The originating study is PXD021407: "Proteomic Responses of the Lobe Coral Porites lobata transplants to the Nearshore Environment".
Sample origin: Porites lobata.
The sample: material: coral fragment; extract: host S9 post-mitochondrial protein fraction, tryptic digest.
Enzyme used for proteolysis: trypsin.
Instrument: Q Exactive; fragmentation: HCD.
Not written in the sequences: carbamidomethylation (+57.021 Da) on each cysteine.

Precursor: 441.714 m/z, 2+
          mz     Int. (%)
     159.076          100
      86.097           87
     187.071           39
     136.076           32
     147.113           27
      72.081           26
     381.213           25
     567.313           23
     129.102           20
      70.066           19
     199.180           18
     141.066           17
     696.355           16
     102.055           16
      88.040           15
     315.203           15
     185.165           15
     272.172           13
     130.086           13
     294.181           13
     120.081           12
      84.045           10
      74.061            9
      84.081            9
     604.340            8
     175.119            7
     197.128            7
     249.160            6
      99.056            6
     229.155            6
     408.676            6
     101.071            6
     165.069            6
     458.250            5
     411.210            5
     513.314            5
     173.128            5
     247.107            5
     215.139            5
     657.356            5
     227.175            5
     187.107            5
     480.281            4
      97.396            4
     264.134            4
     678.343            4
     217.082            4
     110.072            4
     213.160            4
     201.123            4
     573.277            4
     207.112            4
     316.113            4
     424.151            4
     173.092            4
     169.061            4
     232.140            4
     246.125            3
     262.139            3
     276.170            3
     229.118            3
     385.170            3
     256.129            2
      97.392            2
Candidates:
1) DAESVSFK: 99%
Molecular formula: C38H59N9O15 | Share of listed intensity explained: 51% | Backbone bonds with an ion: 6 of 7 | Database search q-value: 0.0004 | Protein: Uncharacterized protein (PLOB_00031829, A0ABN8NWW7) | Residues: 143-150 | Measured neutral mass: 881.413 Da | Residues the ladder does not order: D1-A2
Peak identities:
  147.113 y(1)
  294.181 y(2)
  381.213 y(3)
  480.281 y(4)
  567.313 y(5)
  696.355 y(6)
  187.071 b(2)
  316.113 b(3)
  129.102 y(1)-H2O
  130.086 y(1)-NH3
  276.170 y(2)-H2O
  678.343 y(6)-H2O
  169.061 b(2)-H2O
  88.040 a(1)
  159.076 a(2)
  187.107 int(SV)
  217.082 int(ES)
  72.081 imm(V)
  84.045 imm(E-H2O)
  84.081 imm(K-NH3)
  102.055 imm(E)
  120.081 imm(F)